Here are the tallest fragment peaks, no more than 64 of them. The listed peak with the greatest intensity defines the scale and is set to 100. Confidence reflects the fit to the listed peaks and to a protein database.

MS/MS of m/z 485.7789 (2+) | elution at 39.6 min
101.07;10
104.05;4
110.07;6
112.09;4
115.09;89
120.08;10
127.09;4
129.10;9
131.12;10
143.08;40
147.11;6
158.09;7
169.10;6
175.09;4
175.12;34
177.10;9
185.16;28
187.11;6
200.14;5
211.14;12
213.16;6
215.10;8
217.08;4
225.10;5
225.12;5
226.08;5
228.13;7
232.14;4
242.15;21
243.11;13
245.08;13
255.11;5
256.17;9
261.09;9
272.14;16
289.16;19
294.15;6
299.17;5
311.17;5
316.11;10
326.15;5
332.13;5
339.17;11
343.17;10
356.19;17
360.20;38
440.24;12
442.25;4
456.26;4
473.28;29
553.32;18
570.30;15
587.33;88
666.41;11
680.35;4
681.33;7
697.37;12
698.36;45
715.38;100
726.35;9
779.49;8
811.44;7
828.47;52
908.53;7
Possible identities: {"(carb)-VIQNLANR": 0.99}
Theoretical neutral mass: 969.5356 Da | Precursor error: +7.9 ppm | Bond coverage: 7 of 7 | Precursor neutral mass: 969.543 Da | Residues whose order the peaks leave open: none
Assignments:
- y6, 715.38
- a1, 115.09
- y5, 587.33
- y7, 828.47
- y6-NH3, 698.36
- b1, 143.08
- y3, 360.20
- y1, 175.12
- y4, 473.28
- internal IQ, 242.15
- y2, 289.16
- internal IQN, 356.19
- y2-NH3, 272.14
- y5-NH3, 570.30
- internal QN, 243.11
- imm. Q, 101.07
- y3-NH3, 343.17
- b2, 256.17
- y7-NH3, 811.44
- y1-NH3, 158.09
- internal NL, 228.13
- internal NL-CO, 200.14
- internal NLA, 299.17
- imm. R-NH3, 112.09
- y4-NH3, 456.26

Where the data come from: This sample is of Homo sapiens origin. The sample: clinical group: histologically normal; time: adult; material: CD4+ T cells; extract: basic reversed-phase peptide fractionation; method: basic reversed-phase fractionation, LTQ Orbitrap Velos; fraction: 10. Proteins were proteolysed with trypsin. The fragments were produced by HCD.